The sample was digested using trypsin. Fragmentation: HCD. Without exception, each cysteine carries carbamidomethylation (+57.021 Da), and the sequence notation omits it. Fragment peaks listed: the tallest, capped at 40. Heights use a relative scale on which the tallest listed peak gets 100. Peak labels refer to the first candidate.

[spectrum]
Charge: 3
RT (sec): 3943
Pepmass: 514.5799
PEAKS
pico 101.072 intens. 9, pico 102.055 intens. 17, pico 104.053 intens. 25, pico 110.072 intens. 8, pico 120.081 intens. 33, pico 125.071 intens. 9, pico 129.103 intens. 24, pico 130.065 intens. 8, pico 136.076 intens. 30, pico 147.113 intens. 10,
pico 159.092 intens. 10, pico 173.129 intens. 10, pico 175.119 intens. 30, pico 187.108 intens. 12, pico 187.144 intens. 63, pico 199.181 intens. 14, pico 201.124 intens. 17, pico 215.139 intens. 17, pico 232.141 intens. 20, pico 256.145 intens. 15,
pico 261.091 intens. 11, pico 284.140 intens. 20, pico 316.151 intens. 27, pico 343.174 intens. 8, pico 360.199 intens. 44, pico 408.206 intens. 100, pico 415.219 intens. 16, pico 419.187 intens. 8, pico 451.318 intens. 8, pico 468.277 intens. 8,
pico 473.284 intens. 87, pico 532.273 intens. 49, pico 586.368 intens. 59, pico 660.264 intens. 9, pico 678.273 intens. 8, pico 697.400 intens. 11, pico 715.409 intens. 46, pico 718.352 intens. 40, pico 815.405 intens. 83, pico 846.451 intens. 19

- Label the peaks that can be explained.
  y1 +R (175.12), y2 +G (232.14), y3 +Q (360.20), y4 +L (473.28), y5 +I (586.37), y6 +E (715.41), y7 +M (846.45), y3-NH3 (343.17), y6-H2O (697.40), y7-NH3(2+) (415.22), b2-H2O (261.09), b7-H2O (678.27), imm Q (101.07), imm E (102.06), imm M (104.05), imm Y (136.08)

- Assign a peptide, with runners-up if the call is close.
  1) YDGSTTAMEILQGR 0.99

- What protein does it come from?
  WW domain-containing oxidoreductase (WWOX, Q9NZC7), residues 107 to 120.